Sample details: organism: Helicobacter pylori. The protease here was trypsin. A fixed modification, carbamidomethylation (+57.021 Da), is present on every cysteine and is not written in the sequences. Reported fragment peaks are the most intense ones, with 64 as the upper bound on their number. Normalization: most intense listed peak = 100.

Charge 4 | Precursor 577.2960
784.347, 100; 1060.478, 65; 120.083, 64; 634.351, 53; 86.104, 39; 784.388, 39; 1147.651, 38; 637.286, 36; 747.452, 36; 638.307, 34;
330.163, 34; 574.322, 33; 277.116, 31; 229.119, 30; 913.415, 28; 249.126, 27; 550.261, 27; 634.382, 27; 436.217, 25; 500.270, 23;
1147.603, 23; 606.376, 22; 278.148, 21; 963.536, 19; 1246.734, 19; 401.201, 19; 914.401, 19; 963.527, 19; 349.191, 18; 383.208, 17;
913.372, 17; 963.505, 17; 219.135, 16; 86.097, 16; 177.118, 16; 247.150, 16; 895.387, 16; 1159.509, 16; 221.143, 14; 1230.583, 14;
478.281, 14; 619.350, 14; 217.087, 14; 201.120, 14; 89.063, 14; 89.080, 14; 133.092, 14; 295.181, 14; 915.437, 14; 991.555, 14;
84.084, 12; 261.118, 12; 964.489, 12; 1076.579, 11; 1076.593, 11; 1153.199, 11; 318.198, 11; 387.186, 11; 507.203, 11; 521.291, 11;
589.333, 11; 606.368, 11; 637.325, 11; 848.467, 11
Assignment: GVVHQLITDLAVFEFSSNAMK - 99%
Molecular formula: C104H164N26O31S | Bond coverage: 11 of 20 | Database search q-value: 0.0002 | Measured neutral mass: 2305.155 Da
Peak assignments:
86.097 imm. L/I
120.083 imm. F
278.148 y2+
349.191 y3+
401.201 internal-TDLA
478.281 internal-VHQL
521.291 b5+
550.261 y5+
574.322 b11++
637.286 y6+
747.452 b7+
895.387 y8-H2O+
913.415 y8+
963.527 b9+
1060.478 y9+
1076.593 b10+
1147.651 b11+
1230.583 y11+
1246.734 b12+